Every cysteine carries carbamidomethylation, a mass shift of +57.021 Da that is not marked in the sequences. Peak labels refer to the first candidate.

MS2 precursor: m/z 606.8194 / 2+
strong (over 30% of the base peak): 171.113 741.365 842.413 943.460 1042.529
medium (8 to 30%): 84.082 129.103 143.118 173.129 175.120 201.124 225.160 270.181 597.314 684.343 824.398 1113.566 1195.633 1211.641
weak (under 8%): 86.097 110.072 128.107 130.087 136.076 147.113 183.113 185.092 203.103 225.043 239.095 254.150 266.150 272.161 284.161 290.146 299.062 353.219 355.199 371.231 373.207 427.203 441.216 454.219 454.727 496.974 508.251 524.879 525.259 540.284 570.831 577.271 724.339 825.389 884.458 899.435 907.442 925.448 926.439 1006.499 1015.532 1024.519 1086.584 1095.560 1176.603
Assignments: y1+ +R at 175.120 | y2+ +D at 290.146 | y3+ +H at 427.203 | y5+ +GL at 597.314 | y6+ +S at 684.343 | y7+ +G at 741.365 | y8+ +T at 842.413 | y9+ +T at 943.460 | y10+ +V at 1042.529 | y11+ +A at 1113.566 | b2+ +VA at 171.113 | b3+ +V at 270.181 | b4+ +T at 371.231 | y7-NH3+ at 724.339 | y8-H2O+ at 824.398 | y8-NH3+ at 825.389 | y9-H2O+ at 925.448 | y9-NH3+ at 926.439 | y10-H2O+ at 1024.519 | y11-H2O+ at 1095.560 | b4-H2O+ at 353.219 | a2+ at 143.118 | int VT-CO at 173.129 | int VT-H2O at 183.113 | int TT-H2O at 185.092 | int VT at 201.124 | int TT at 203.103 | int AVT-H2O at 254.150 | int AVT at 272.161 | int AVTT at 373.207 | imm(L/I) at 86.097 | imm(H) at 110.072
Peptide: VAVTTGSGLHDR
Confidence: near certain, 99%
Competing matches: none close
Modifications: none
Precursor error: -1.3 ppm
Matched intensity: 78%
Cleavages seen: 10 of 11
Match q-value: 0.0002
Protein's organism: Sordaria macrospora
Stretches of unproven order: G8-L9

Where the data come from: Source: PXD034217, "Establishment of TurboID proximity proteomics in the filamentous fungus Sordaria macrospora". Sample origin: Sordaria macrospora. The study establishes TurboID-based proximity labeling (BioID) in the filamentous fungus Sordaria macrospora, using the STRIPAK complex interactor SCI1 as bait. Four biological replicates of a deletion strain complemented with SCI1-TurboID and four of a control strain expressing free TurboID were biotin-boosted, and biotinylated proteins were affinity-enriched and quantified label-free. The digest was prepared with trypsin. Instrument = Q Exactive HF. Peaks come from MaxQuant's processed lists, in which most multiply charged fragments are given as 1+.